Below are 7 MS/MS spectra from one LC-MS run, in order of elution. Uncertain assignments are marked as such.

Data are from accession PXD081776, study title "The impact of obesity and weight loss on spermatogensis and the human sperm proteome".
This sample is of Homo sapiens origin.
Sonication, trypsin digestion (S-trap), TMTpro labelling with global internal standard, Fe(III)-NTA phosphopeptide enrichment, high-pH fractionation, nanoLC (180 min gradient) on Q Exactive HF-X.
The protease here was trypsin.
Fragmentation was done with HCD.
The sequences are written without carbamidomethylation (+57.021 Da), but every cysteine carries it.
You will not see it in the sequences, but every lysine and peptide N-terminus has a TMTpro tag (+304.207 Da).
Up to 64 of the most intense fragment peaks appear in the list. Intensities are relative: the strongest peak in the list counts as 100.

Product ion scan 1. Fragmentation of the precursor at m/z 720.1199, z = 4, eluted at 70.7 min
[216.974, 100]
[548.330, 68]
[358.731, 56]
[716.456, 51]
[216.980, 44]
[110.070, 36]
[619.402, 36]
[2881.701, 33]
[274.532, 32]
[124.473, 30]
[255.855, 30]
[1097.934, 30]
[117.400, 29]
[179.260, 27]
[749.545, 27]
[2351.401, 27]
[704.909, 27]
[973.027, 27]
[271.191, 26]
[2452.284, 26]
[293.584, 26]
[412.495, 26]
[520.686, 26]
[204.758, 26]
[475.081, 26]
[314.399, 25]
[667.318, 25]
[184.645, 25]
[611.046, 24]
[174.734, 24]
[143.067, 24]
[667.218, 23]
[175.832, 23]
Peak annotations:
m/z 110.07: immonium H
m/z 358.73: y4 2+
m/z 548.33: b3
m/z 619.40: y3
m/z 716.46: y4
Shortlist: {"ATAPQTQHVS[+79.9663]PM[+15.9949]RQVEPPAK": 0.45, "ATAPQT[+79.9663]QHVSPM[+15.9949]RQVEPPAK": 0.15, "anything else": 0.40}

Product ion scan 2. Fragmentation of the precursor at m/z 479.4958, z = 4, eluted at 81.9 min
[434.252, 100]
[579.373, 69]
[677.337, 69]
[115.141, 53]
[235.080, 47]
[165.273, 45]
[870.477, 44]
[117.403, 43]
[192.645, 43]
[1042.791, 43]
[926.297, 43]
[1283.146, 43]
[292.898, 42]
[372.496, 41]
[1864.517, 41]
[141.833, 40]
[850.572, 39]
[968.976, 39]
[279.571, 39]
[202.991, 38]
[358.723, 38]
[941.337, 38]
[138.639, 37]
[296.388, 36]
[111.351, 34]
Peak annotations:
m/z 434.25: b1
m/z 579.37: y2
m/z 677.34: b3
Shortlist: {"EQDLLS[+79.9663]HEQK": 0.90}
Mods: phosphorylation on S6 | Chemical formula: C67[13C]14H134N17[15N]4O29P | Protein's organism: Homo sapiens

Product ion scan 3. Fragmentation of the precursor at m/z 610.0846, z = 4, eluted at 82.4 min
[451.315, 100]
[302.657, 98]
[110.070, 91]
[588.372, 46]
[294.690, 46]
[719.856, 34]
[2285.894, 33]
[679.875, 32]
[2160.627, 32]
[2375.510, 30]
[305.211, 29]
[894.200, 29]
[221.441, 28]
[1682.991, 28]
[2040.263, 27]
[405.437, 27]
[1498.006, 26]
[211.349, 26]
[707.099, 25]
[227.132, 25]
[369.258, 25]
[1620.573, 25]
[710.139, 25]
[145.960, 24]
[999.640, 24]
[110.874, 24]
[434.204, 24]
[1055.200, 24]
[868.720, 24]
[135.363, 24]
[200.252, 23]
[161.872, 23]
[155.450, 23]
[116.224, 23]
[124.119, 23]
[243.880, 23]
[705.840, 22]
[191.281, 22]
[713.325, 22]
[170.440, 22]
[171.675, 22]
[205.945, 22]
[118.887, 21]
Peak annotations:
m/z 110.07: immonium H
m/z 294.69: y2 2+
m/z 305.21: cleaved tag
m/z 369.26: b1 2+
m/z 451.32: y1
m/z 588.37: y2
m/z 719.86: b6 2+
Shortlist: {"KSQQY[+79.9663]DLNALHK": 0.75, "KS[+79.9663]QQYDLNALHK": 0.15}

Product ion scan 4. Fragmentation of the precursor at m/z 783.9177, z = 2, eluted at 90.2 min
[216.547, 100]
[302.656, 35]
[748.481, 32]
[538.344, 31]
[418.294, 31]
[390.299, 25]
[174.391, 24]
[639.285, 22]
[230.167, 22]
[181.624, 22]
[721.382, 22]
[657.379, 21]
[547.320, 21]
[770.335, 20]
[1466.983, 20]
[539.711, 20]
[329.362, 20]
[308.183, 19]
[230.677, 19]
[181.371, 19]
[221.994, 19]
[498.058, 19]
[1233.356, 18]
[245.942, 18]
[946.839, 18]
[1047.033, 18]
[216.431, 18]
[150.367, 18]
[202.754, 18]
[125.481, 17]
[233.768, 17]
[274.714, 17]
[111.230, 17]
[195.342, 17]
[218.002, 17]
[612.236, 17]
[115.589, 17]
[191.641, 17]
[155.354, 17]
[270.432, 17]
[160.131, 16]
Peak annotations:
m/z 390.30: a1
m/z 418.29: b1
m/z 538.34: y2
m/z 547.32: b2-H2O
m/z 721.38: b4-H3PO4
m/z 748.48: y4
Shortlist: {"IM[+15.9949]SS[+79.9663]PLSK": 0.80, "IM[+15.9949]S[+79.9663]SPLSK": 0.10}

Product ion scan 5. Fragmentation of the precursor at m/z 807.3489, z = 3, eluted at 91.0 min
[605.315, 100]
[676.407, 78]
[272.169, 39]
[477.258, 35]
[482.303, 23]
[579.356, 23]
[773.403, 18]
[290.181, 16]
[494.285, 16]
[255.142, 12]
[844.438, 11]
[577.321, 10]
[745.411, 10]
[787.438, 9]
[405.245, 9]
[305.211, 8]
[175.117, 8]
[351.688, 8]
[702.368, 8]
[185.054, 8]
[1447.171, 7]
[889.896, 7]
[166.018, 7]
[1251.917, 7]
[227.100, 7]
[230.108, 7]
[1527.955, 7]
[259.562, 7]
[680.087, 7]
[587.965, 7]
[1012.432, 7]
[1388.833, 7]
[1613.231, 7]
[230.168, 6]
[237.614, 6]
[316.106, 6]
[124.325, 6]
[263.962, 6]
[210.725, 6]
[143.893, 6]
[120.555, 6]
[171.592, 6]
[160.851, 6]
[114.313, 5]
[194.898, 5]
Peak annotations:
m/z 175.12: y1
m/z 227.10: internal EP
m/z 255.14: y2-NH3
m/z 272.17: y2
m/z 290.18: y5 2+
m/z 305.21: cleaved tag
m/z 405.25: internal PPPL
m/z 477.26: b2
m/z 482.30: y4
m/z 577.32: a3
m/z 579.36: y5
m/z 605.32: b3
m/z 676.41: y6
m/z 702.37: b4
m/z 745.41: a5
m/z 773.40: b5
m/z 787.44: y7-H2O
m/z 844.44: b6
Shortlist: {"GDQPAAS[+79.9663]GDSDDDEPPPLPR": 0.60, "GDQPAASGDS[+79.9663]DDDEPPPLPR": 0.40}
Protein's organism: Homo sapiens

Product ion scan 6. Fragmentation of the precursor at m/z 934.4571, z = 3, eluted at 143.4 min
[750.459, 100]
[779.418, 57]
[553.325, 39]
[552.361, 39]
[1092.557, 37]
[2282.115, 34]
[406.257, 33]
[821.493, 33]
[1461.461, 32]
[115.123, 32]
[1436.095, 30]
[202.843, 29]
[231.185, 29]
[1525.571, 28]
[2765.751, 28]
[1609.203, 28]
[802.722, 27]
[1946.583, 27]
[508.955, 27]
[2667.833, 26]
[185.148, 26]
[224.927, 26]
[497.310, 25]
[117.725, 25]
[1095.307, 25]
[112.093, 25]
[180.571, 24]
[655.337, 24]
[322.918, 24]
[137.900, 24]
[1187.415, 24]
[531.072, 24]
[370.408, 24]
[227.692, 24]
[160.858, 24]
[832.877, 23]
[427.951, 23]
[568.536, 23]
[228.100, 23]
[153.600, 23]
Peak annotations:
m/z 406.26: b1
m/z 552.36: y2
m/z 553.33: b2
m/z 750.46: y4
m/z 779.42: b4
m/z 821.49: y5
m/z 1092.56: b7-H3PO4
Shortlist: {"TFPEMLS[+79.9663]LGGSGGSSTSAPTTK": 0.55, "TFPEMLSLGGSGGSS[+79.9663]TSAPTTK": 0.05, "TFPEMLSLGGS[+79.9663]GGSSTSAPTTK": 0.05, "TFPEMLSLGGSGGSSTS[+79.9663]APTTK": 0.05, "anything else": 0.30}

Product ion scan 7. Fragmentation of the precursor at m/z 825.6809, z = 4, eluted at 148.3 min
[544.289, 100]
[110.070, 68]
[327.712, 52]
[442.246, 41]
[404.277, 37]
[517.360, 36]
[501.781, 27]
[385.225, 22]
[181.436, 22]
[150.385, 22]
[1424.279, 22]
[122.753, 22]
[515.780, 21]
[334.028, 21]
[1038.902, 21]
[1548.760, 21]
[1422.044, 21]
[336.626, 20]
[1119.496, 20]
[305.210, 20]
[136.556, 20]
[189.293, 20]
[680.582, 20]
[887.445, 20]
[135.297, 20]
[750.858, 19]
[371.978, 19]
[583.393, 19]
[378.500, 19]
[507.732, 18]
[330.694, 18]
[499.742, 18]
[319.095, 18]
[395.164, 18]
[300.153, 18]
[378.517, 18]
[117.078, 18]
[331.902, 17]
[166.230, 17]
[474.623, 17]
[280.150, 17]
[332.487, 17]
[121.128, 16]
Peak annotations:
m/z 110.07: immonium H
m/z 300.15: internal EGL
m/z 305.21: cleaved tag
m/z 327.71: b3 2+
m/z 385.23: b4 2+
m/z 404.28: b1
m/z 442.25: b5 2+
m/z 515.78: b6 2+
m/z 517.36: b2
m/z 544.29: b7 2+
Shortlist: {"VIHDNFGIVEGLM[+15.9949]TTVHAITAT[+79.9663]QK": 0.40, "VIHDNFGIVEGLM[+15.9949]TTVHAIT[+79.9663]ATQK": 0.40, "VIHDNFGIVEGLM[+15.9949]TT[+79.9663]VHAITATQK": 0.05, "VIHDNFGIVEGLM[+15.9949]T[+79.9663]TVHAITATQK": 0.05}
Protein's organism: Homo sapiens